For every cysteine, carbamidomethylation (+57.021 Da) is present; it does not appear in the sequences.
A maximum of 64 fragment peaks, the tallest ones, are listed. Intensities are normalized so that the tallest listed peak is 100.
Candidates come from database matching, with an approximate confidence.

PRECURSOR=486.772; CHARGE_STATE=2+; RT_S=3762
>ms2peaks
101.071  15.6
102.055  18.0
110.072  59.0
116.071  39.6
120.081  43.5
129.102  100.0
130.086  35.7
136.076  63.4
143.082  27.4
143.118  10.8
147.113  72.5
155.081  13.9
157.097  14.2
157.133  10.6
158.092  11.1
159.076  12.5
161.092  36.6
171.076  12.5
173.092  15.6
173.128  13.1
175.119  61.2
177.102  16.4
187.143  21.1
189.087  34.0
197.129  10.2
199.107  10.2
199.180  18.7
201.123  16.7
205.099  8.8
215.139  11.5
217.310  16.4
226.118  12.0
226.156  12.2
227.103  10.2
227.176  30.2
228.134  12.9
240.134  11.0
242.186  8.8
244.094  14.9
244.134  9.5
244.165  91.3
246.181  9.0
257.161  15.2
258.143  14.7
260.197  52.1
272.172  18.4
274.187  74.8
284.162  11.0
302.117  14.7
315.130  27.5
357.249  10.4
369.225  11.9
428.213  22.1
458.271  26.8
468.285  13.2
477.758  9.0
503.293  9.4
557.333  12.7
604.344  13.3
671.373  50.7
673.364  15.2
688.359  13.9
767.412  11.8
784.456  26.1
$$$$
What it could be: {"STINEALPK": 0.99}
Calculated monoisotopic mass: 971.5288 Da | Matched intensity: 37% | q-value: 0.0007 | Measured neutral mass: 971.529 Da | Order not fixed by the main ion series: S1-T2, E5-A6
Explained peaks: E immonium = 102.055; y1-H2O = 129.102; y1-NH3 = 130.086; y1 = 147.113; a2 = 161.092; b2-H2O = 171.076; b2 = 189.087; y2-H2O = 226.156; y2 = 244.165; b3-H2O = 284.162; internal NEA = 315.130; y3 = 357.249; internal INEA = 428.213; y5 = 557.333; y6 = 671.373; y7 = 784.456

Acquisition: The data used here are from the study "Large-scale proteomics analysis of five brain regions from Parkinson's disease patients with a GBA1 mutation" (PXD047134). The sample material stems from Homo sapiens. Experimental condition: material: brain tissue; clinical group: idiopathic Parkinson's disease. Protease for the digest: trypsin. Mass spectrometer: Q Exactive HF. Fragmentation method: HCD.